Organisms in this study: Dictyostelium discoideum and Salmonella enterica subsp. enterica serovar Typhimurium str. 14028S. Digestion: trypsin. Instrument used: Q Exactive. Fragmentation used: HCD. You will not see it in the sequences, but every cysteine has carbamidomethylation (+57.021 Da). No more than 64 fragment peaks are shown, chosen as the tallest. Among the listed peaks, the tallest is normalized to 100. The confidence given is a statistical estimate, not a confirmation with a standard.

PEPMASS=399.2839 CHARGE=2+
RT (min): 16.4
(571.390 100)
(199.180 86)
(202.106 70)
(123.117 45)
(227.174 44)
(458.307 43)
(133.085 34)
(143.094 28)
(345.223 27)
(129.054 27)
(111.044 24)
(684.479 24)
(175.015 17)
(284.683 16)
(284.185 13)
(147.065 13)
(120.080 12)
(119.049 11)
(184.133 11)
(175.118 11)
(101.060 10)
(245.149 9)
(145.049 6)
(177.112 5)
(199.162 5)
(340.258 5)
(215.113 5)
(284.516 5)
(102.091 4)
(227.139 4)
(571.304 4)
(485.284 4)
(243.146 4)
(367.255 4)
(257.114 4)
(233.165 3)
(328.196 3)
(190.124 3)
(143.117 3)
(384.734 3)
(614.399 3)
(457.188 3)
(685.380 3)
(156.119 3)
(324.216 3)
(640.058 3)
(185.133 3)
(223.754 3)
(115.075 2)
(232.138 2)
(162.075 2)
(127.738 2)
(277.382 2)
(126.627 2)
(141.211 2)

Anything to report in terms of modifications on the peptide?
None.

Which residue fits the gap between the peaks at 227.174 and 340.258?
The gap amounts to 113.084; the matching residue is leucine or isoleucine (L/I) at residue mass 113.084.

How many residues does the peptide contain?
The peptide has 7 residues.

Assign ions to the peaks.
y1+ at 175.118 | a2+ at 199.180 | y2-NH3+ at 215.113 | b2+ at 227.174 | y2+ at 232.138 | y3-NH3+ at 328.196 | b3+ at 340.258 | y3+ at 345.223 | y4+ at 458.307 | y5+ at 571.390 | y6+ at 684.479

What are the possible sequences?
* LLLLLGR [98%]

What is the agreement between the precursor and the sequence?
The deviation from the calculated m/z of 399.2840 is -0.3 ppm.

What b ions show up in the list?
b2 and b3.